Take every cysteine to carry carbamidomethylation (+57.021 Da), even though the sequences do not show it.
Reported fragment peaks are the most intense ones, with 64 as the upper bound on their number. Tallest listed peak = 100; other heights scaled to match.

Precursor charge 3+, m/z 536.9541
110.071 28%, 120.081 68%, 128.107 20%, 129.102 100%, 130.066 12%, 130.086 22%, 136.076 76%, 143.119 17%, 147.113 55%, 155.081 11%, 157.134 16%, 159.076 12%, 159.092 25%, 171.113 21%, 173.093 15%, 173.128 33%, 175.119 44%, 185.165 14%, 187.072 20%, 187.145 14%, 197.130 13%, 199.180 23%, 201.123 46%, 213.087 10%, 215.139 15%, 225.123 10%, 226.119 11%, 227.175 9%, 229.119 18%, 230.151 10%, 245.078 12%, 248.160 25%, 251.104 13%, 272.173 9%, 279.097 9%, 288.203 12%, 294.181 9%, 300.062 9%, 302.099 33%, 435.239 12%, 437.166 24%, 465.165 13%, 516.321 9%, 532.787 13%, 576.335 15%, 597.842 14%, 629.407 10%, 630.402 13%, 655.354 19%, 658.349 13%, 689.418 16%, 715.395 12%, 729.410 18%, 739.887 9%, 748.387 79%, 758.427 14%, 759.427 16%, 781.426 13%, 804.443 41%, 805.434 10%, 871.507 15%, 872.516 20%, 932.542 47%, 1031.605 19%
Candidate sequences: {"IGEDYVKDLSQLTK": 0.99}
Molecular formula: C71H117N17O25
Theoretical neutral mass: 1607.8407 Da
Bonds covered: 11 of 13
Source protein: Glycogen phosphorylase, liver form (PYGL, P06737)
Position in protein: 508-521
Protein's organism: Homo sapiens
Precursor neutral mass: 1607.840 Da
Order not shown by the fragments: S10-L12
Ions assigned: y1-H2O 129.102, y1-NH3 130.086, imm Y 136.076, a2 143.119, y1 147.113, b2 171.113, y2-H2O 230.151, y2 248.160, internal GED 302.099, y5 576.335, y10^2+ 597.842, y11^2+ 655.354, y6 689.418, y13^2+ 748.387, y7 804.443, y8 932.542, y9 1031.605

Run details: This one is from Homo sapiens. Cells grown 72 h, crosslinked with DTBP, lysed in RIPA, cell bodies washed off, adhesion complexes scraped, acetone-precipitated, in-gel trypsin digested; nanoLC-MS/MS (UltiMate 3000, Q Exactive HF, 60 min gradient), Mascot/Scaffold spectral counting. Peptides were produced with trypsin as the protease. Run on Q Exactive HF.